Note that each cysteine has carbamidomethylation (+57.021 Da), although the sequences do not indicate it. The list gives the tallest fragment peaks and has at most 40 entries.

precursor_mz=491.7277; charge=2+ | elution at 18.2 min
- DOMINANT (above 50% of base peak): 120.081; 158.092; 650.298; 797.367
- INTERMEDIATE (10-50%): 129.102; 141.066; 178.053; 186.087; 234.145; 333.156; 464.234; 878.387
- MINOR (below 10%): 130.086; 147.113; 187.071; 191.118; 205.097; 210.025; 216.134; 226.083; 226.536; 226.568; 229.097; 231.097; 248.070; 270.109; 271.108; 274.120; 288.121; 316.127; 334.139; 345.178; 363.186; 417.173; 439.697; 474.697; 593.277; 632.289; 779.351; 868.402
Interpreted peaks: 147.113 [y1+]; 234.145 [y2+]; 363.186 [y3+]; 464.234 [y4+]; 593.277 [y5+]; 650.298 [y6+]; 797.367 [y7+]; 868.402 [y8+]; 186.087 [b2+]; 333.156 [b3+]; 129.102 [y1-H2O+]; 130.086 [y1-NH3+]; 216.134 [y2-H2O+]; 345.178 [y3-H2O+]; 632.289 [y6-H2O+]; 779.351 [y7-H2O+]; 316.127 [b3-NH3+]; 158.092 [a2+]; 187.071 [internal GE]; 205.097 [internal FG]; 231.097 [internal ET]; 270.109 [internal GET-H2O]; 288.121 [internal GET]; 334.139 [internal FGE]; 120.081 [immonium F]
Matches:
- NAFGETESK (0.99)
Modifications: none
Chemical formula: C41H63N11O17
Precursor error: +0.5 ppm
Matched intensity: 78%
Bonds covered: 8 of 8
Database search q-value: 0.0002
Organism: Fervidobacterium changbaicum

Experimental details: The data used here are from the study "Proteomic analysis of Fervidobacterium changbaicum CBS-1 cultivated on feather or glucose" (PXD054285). The biological source of the sample is Fervidobacterium changbaicum. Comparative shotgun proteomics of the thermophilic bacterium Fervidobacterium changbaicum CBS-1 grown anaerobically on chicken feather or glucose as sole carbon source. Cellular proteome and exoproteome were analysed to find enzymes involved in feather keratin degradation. Bead-beating protein extraction, short SDS-PAGE migration, single band excision, cysteine alkylation, trypsin digestion; Exploris 480 data-dependent acquisition, label-free spectral counting. Sample conditions: strain: CBS-1; genome: CP026721. The proteins were cleaved with trypsin. Note that the instrument was Orbitrap Exploris 480.